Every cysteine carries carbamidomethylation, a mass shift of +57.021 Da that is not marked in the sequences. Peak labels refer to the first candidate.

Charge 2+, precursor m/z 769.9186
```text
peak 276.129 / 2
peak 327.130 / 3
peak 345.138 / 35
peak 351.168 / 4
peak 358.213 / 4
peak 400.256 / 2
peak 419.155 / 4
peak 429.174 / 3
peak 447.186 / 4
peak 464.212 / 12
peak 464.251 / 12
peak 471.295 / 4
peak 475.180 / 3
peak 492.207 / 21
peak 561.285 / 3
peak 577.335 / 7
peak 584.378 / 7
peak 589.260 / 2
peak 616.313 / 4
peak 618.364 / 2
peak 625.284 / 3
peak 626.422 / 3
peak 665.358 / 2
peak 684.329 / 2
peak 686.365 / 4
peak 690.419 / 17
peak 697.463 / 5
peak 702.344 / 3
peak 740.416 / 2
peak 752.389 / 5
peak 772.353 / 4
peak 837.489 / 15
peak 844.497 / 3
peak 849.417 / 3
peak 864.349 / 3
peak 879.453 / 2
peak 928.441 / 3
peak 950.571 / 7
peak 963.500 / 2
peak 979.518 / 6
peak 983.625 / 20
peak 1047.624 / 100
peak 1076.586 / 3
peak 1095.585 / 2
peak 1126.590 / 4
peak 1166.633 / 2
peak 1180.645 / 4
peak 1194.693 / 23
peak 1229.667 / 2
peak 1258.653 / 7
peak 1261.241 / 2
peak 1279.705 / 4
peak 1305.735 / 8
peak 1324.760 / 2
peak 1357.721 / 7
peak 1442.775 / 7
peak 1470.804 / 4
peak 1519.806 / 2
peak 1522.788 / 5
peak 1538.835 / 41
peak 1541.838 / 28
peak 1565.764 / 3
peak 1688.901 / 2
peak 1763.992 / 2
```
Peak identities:
* 327.13 = b3-H2O
* 345.14 = b3
* 351.17 = y3
* 358.21 = internal FPL
* 400.26 = y4-CH4SO
* 464.21 = a4
* 464.25 = y4
* 471.30 = internal PLFL
* 475.18 = b4-NH3
* 492.21 = b4
* 577.34 = y5
* 584.38 = internal PLFLI
* 589.26 = b5
* 626.42 = y6-CH4SO
* 684.33 = b6-H2O
* 690.42 = y6
* 697.46 = internal PLFLII
* 702.34 = b6
* 837.49 = y7
* 849.42 = b7
* 950.57 = y8
* 983.63 = y9-CH4SO
* 1047.62 = y9
* 1194.69 = y10
Hits:
1. TDQFPLFLIIM(+15.99)GK [firm]
Theoretical neutral mass: 1537.8214 Da
Protein: FAS-associated factor 1 (Faf1, P54731)
Location: 444-456
Organism: Mus musculus
Stretches of unproven order: T1-Q3, M11-K13

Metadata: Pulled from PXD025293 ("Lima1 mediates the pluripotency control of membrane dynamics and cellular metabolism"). The analysed material came from Mus musculus. Recorded for this sample: treatment: proximity-dependent biotinylation of Lima1 interactors; extract: anti-biotin antibody enrichment of biotinylated peptides. The protease used was trypsin. Instrument for these spectra: timsTOF Pro. Fragment m/z values are singly charged equivalents where a charge could be assigned, and as recorded otherwise.